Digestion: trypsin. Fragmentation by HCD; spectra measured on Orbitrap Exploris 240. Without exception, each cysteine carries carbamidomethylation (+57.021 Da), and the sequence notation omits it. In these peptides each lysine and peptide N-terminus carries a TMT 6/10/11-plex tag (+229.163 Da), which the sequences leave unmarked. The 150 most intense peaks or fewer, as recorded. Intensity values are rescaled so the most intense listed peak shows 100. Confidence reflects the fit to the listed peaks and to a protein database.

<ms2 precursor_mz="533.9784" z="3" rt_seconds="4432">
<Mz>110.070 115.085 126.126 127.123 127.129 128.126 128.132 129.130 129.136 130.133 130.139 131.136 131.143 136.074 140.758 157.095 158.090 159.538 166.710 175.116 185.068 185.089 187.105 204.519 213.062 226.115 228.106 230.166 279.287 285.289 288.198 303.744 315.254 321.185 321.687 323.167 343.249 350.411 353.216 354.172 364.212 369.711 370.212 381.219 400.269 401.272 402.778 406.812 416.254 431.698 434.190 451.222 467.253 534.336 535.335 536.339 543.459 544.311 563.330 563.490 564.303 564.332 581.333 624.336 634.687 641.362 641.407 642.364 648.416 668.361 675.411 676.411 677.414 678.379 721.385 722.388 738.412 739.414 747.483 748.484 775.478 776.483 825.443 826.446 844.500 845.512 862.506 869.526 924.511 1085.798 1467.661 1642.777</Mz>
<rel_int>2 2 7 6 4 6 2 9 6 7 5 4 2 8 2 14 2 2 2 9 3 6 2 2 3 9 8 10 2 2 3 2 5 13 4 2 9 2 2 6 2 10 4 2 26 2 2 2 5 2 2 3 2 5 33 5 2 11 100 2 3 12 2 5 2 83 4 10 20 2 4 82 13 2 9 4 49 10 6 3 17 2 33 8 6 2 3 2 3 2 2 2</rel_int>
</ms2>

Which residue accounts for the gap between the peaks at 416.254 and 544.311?
The residue mass of glutamine (Q) is 128.059, which matches the gap of 128.057.

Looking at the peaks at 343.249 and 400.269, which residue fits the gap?
The residue mass of glycine (G) is 57.021, which matches the gap of 57.020.

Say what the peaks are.
175.116 (y1+ +R) | 288.198 (y2+ +I) | 416.254 (y3+ +Q) | 544.311 (y4+ +Q) | 641.362 (y5+ +P) | 321.185 (y5++) | 738.412 (y6+ +P) | 369.711 (y6++) | 825.443 (y7+ +S) | 924.511 (y8+ +V) | 343.249 (b1+ +L) | 400.269 (b2+ +G) | 563.330 (b3+ +Y) | 676.411 (b4+ +L) | 775.478 (b5+ +V) | 862.506 (b6+ +S) | 158.090 (y1-NH3+) | 624.336 (y5-NH3+) | 721.385 (y6-NH3+) | 844.500 (b6-H2O+) | 315.254 (a1+) | 648.416 (a4+) | 747.483 (a5+) | 157.095 (internal SP-CO) | 185.089 (internal SP) | 187.105 (internal VS) | 226.115 (internal PQ) | 323.167 (internal PPQ) | 354.172 (internal PQQ) | 451.222 (internal PPQQ) | 467.253 (internal PQQI) | 564.303 (internal PPQQI) | 136.074 (imm Y) | 230.166 (tag ion) | 126.126 (tag reporter) | 127.123 (tag reporter) | 127.129 (tag reporter) | 128.126 (tag reporter) | 128.132 (tag reporter) | 129.130 (tag reporter) | 129.136 (tag reporter) | 130.133 (tag reporter) | 130.139 (tag reporter) | 131.136 (tag reporter) | 131.143 (tag reporter) | 321.687 (y5++ isotope) | 370.212 (y6++ isotope) | 401.272 (b2+ isotope) | 564.332 (b3+ isotope) | 642.364 (y5+ isotope) | 677.414 (b4+ isotope) | 722.388 (y6-NH3+ isotope) | 739.414 (y6+ isotope) | 748.484 (a5+ isotope) | 776.483 (b5+ isotope) | 826.446 (y7+ isotope)

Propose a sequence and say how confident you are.
LGYLVSPPQQIR (99%)

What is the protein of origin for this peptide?
E3 ubiquitin-protein ligase RBBP6 (Rbbp6, P97868), residues 512 to 523.